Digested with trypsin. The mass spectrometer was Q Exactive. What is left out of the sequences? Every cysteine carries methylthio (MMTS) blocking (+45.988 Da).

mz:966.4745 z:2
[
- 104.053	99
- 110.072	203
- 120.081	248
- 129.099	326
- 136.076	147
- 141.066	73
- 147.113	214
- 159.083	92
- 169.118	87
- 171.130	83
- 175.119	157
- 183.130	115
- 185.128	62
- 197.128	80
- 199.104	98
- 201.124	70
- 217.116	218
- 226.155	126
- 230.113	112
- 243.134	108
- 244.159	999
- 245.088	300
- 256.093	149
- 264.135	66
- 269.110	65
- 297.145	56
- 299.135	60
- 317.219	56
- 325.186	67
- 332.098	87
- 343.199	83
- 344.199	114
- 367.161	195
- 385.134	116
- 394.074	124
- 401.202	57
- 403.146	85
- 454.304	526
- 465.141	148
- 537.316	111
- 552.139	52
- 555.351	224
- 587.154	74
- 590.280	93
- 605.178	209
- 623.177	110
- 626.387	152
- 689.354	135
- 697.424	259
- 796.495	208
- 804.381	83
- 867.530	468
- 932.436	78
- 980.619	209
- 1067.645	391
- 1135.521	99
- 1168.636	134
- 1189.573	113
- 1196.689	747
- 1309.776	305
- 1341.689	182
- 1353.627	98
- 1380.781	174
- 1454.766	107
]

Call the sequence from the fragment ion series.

Given a precursor m/z of 966.4745 and a charge of 2+, the neutral mass equals 1930.934 Da.

y series, C-terminal end first, starting from the mass of water plus a proton (19.018):
y1 147.113: +128.095 = K
y? 454.304: +307.191 = an open gap
y? 555.351: +101.047 = T
y? 626.387: +71.036 = A
y? 697.424: +71.037 = A
y? 796.495: +99.071 = V
y? 867.530: +71.035 = A
y? 980.619: +113.089 = L/I
y? 1067.645: +87.026 = S
y? 1196.689: +129.044 = E
y? 1309.776: +113.087 = L/I
How far from the last y ion to MH+? 622.17 = an open gap

From a start of one proton (1.007), the b ions read from the N-terminal end:
b? 403.146: +402.139 = an open gap
b? 552.139: +148.993 = C(+45.99)
b? 623.177: +71.038 = A

Reading, N- to C-terminus: {402.139}CALESLAVAAT{307.191}K (unresolved stretches are given as masses). Leu and Ile weigh the same, so both are written L.

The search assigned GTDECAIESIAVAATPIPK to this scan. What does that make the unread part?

- GTDE: calculated 402.139, observed 402.139
- PIP: calculated 307.190, observed 307.191
Its calculated mass is 1930.938 Da, and the precursor gives 1930.934.

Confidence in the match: 0.99
Ions assigned:
ion	m/z
b2-18	141.066
y1	147.113
int(AI)	185.128
int(SI)	201.124
y2-18	226.155
int(IE)	243.134
b3-18	256.093
int(VAAT)	343.199
b4-18	385.134
int(DEC)	394.074
int(AIES)	401.202
b4	403.146
y4	454.304
b5	552.139
y5	555.351
b6	623.177
y6	626.387
y7	697.424
y8	796.495
y9	867.530
y10	980.619
y11	1067.645
y12	1196.689
y13	1309.776